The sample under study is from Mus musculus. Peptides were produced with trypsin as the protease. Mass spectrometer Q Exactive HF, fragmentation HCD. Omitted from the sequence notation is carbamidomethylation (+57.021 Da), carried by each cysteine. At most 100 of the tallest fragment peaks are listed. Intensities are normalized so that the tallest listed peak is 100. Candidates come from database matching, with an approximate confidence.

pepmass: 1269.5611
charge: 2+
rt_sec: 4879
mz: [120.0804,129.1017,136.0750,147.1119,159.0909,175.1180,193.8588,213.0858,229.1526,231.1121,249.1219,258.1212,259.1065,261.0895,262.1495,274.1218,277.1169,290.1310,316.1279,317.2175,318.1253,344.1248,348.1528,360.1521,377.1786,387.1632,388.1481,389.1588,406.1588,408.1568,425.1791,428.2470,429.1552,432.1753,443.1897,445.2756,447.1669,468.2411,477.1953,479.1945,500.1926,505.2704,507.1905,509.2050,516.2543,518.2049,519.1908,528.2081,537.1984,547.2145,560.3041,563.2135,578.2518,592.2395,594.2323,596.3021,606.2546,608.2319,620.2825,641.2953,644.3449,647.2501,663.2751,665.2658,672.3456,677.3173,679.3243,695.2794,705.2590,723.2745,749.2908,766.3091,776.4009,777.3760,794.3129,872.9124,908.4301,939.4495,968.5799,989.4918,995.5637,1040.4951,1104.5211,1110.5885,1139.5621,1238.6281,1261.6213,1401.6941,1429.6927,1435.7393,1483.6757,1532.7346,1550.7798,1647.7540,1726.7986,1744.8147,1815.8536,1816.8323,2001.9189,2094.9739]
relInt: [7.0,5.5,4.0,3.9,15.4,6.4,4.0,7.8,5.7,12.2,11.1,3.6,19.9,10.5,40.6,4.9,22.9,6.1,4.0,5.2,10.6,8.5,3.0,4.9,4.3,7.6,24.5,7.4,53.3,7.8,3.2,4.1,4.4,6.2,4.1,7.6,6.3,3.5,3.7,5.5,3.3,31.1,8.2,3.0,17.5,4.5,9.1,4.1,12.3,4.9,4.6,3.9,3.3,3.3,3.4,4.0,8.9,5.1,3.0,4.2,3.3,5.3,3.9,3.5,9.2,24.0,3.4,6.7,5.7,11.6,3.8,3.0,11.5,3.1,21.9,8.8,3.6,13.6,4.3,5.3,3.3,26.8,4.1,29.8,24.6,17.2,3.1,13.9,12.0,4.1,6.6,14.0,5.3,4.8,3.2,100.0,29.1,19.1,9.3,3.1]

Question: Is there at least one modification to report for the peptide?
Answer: The answer is no.

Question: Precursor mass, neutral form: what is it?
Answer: 2537.108 Da [(m/z − 1.00728) × 2].

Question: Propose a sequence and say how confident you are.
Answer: EFEMWAPDMYVVTYVGDKDSR
ID confidence: 0.99
Competing matches: none

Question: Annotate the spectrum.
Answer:
120.0804 Imm-F
136.0750 Imm-Y
159.0909 Imm-W
175.1180 y1
213.0858 int PD
249.1219 a2
258.1212 int WA
259.1065 b2-H2O
261.0895 int EM
262.1495 y2
277.1169 b2
290.1310 int MW-CO
318.1253 int MW
344.1248 int PDM
360.1521 y3-NH3
377.1786 y3
388.1481 b3-H2O
406.1588 b3
408.1568 int FEM
429.1552 int EMW-H2O
447.1669 int EMW
505.2704 y4
507.1905 int PDMY
509.2050 a4
518.2049 int EMWA
519.1908 b4-H2O
537.1984 b4
594.2323 int FEMW
606.2546 int PDMYV
677.3173 y6
695.2794 a5
723.2745 b5
794.3129 b6
872.9124 y15++
908.4301 y16++
939.4495 y8
1040.4951 y9
1139.5621 y10
1238.6281 y11
1401.6941 y12
1532.7346 y13
1647.7540 y14
1726.7986 y15-H2O
1744.8147 y15
1815.8536 y16
2001.9189 y17

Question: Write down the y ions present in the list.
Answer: y1, y2, y3, y4, y6, y8, y9, y10, y11, y12, y13, y14, y15, y16 and y17.

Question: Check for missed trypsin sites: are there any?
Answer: The peptide has 1, after K18.